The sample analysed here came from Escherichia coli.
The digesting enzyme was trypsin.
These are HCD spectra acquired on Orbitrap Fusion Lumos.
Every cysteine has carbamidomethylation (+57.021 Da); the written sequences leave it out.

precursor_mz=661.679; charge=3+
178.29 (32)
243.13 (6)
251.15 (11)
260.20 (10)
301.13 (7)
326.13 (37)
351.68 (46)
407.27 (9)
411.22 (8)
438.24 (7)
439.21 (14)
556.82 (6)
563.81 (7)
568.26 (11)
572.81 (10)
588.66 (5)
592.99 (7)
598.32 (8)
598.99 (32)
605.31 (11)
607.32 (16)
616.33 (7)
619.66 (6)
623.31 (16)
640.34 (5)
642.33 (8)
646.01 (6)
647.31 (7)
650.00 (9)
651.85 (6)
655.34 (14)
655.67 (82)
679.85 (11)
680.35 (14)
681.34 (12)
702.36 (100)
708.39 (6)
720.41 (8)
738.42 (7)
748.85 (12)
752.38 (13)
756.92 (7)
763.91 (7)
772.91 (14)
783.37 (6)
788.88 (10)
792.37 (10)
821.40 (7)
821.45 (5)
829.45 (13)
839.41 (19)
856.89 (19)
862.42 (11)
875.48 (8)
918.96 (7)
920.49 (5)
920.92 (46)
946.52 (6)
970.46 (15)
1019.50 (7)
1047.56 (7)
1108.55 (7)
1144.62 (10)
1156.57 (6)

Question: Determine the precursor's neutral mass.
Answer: A neutral mass of 1982.015 Da follows from (m/z − 1.00728) × 3.

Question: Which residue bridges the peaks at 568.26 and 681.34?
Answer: The gap is 113.08, which matches leucine or isoleucine (L/I), residue mass 113.08.

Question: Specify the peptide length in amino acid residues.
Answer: Length: 17 residues.

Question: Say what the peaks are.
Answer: 243.13: int. IE | 251.15: int. HI | 260.20: y2 | 326.13: b3 | 407.27: y3 | 411.22: a4 | 438.24: y6++ | 439.21: b4 | 563.81: y9-H2O++ | 568.26: b5 | 572.81: y9++ | 598.99: y15+++ | 607.32: y10-H2O++ | 616.33: y10++ | 623.31: b12++ | 651.85: y11++ | 655.67: precursor-H2O+++ | 679.85: b13++ | 680.35: b13++ isotope | 681.34: b6 | 708.39: y12++ | 738.42: y5 | 752.38: b7 | 763.91: y13-H2O++ | 772.91: y13++ | 788.88: b14++ | 821.40: b8-H2O | 829.45: y14++ | 839.41: b8 | 862.42: b15++ | 875.48: y6 | 918.96: b16++ | 946.52: y7 | 1019.50: b10-H2O | 1047.56: y8 | 1108.55: b11 | 1144.62: y9

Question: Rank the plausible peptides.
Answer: MGHIELASPTAHIW(diox)FLK, fairly high